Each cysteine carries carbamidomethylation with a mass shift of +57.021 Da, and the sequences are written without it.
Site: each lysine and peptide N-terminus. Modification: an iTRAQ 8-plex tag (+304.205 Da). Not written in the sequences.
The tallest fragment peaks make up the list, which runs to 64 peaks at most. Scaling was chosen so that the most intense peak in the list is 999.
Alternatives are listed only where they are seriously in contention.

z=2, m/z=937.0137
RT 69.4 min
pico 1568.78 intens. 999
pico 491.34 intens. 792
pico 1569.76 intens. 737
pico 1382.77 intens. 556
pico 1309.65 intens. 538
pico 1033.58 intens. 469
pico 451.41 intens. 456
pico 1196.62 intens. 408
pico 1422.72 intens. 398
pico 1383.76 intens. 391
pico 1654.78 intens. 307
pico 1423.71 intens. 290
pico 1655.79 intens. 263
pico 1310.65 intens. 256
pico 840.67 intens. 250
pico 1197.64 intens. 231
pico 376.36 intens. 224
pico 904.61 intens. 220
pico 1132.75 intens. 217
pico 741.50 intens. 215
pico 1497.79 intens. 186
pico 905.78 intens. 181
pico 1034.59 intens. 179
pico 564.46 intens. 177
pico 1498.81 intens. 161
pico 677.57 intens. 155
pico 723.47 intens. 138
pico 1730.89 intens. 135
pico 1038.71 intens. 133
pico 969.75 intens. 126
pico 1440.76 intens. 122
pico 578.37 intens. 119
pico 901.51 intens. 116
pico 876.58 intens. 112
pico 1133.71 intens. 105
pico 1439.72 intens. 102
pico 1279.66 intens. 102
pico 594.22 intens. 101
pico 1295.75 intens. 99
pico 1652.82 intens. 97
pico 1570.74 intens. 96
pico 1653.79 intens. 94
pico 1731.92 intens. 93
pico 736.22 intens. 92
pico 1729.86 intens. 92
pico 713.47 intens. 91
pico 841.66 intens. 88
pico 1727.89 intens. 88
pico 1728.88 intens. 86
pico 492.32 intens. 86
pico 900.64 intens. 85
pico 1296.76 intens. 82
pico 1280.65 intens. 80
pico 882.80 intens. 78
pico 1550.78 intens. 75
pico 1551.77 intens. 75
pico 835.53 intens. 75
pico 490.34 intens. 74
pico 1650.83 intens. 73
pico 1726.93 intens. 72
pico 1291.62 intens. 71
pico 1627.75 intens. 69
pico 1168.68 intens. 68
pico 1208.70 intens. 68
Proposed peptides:
1. ADSYYEYLLK (almost certain)
Chemical formula: C74[13C]14H133N17[15N]2O25 | Precursor error: -0.1 ppm | Bond coverage: 9 of 9 | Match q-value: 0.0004
Matched peaks: 451.41 is y1; 564.46 is y2; 677.57 is y3; 840.67 is y4; 969.75 is y5; 1132.75 is y6; 1295.75 is y7; 1382.77 is y8; 1497.79 is y9; 376.36 is b1; 491.34 is b2; 578.37 is b3; 741.50 is b4; 904.61 is b5; 1033.58 is b6; 1196.62 is b7; 1309.65 is b8; 1422.72 is b9; 723.47 is b4-H2O; 1291.62 is b8-H2O; 713.47 is a4; 1168.68 is a7; 492.32 is b2+i; 841.66 is y4+i; 1034.59 is b6+i; 1133.71 is y6+i; 1197.64 is b7+i; 1296.76 is y7+i; 1310.65 is b8+i; 1383.76 is y8+i; 1423.71 is b9+i; 1498.81 is y9+i

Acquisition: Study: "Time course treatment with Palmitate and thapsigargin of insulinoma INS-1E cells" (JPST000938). The sample material stems from Rattus rattus. Enzymatic digestion was performed using trypsin. Instrument: LTQ Orbitrap Velos (fragmentation by CID). Expect fragment mass errors of up to 0.5 m/z.